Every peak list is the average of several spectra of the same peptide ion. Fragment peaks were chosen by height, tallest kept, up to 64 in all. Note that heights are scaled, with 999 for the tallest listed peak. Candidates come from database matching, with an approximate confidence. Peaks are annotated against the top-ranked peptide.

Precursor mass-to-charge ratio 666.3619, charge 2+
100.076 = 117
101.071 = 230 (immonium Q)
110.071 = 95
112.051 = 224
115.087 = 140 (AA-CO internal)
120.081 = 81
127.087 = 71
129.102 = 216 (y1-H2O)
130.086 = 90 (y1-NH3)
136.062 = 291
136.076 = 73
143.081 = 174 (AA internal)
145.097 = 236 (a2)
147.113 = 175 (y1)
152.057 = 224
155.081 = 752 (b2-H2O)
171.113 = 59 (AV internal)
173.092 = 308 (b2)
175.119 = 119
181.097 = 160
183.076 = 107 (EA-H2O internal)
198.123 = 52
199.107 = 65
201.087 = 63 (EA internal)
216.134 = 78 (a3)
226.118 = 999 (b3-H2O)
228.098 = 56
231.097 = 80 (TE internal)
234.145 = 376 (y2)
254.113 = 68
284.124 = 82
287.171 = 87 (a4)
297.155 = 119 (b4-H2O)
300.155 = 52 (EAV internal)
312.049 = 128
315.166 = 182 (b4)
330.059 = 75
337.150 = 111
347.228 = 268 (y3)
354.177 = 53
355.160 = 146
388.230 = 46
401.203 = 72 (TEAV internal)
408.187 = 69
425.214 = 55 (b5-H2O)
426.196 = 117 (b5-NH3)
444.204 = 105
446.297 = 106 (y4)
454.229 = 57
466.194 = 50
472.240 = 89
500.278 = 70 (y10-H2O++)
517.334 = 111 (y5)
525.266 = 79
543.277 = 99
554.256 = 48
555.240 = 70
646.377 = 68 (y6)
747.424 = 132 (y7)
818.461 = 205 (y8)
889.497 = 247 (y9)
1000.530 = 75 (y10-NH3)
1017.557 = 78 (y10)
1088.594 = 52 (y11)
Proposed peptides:
* ATAAQAATEAVISK (prob. 0.99)
Chemical formula: C56H98N16O21
Share of listed intensity explained: 67%
Bond coverage: 12 of 13
Residues whose order the peaks leave open: A1-T2

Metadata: The sample was taken from Escherichia coli. Spectra were acquired by HCD fragmentation.